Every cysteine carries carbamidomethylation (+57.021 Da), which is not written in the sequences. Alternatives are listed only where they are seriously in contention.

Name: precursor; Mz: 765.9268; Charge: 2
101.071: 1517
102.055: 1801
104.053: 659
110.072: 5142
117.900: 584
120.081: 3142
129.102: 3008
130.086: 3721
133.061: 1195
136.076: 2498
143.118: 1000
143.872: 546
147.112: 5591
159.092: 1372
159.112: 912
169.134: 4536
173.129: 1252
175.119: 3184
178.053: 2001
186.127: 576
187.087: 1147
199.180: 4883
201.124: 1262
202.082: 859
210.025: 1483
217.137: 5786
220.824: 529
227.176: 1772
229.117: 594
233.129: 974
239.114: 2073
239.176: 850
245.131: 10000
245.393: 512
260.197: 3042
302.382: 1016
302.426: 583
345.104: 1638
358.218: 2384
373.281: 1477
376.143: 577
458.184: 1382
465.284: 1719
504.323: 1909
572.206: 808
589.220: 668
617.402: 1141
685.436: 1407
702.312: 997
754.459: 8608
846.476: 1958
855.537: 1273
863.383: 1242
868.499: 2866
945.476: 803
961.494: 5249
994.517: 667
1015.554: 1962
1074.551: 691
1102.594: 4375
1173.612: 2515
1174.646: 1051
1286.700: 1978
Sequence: IMLASFNPQLAAVR
Estimated probability: 99%
Modifications: none
Molecular formula: C69H115N19O18S
Calculated mass: 1529.8388 Da
Error: +0.1 ppm
Cleavages seen: 7 of 13
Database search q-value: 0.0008
Measured neutral mass: 1529.839 Da
Annotated peaks: y(1) at 175.119; y(7) at 754.459; y(8) at 868.499; y(9) at 1015.554; y(10) at 1102.594; y(12) at 1286.700; b(2) at 245.131; b(3) at 358.218; a(2) at 217.137; Imm-Q at 101.071; Imm-M at 104.053; Imm-F at 120.081

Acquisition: The enzyme used for digestion was trypsin. Mass spectrometer: Orbitrap Fusion. Note that fragments of known charge are reported as if singly charged.